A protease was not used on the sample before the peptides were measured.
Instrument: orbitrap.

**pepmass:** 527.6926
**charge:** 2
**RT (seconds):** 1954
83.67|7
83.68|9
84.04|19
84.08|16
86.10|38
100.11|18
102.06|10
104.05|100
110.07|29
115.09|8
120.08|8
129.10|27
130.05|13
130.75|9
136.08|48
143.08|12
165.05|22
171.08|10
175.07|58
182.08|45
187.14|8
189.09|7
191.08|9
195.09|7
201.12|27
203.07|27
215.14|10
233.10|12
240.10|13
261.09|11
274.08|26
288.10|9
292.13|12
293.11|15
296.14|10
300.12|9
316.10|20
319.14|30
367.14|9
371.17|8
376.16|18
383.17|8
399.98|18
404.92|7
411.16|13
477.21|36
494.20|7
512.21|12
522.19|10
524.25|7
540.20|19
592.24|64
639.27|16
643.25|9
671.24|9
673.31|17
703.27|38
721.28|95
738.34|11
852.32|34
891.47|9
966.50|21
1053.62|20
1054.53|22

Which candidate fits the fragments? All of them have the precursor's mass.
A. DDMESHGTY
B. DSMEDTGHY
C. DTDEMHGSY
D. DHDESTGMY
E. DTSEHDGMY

Candidate B: DSMEDTGHY. Matched b and y fragment ions: 2 for A, 8 for B, 1 for C, 1 for D and 1 for E.

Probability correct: 0.99
Fragment matches:
84.04  immonium E-18
102.06  immonium E
104.05  immonium M
110.07  immonium H
136.08  immonium Y
175.07  a2
182.08  y1
195.09  internal-GH
203.07  b2
233.10  internal-ME-28
261.09  internal-ME
296.14  internal-TGH
316.10  b3-18
319.14  y2
376.16  y3
411.16  internal-DTGH
477.21  y4
592.24  y5
703.27  y6-18
721.28  y6
852.32  y7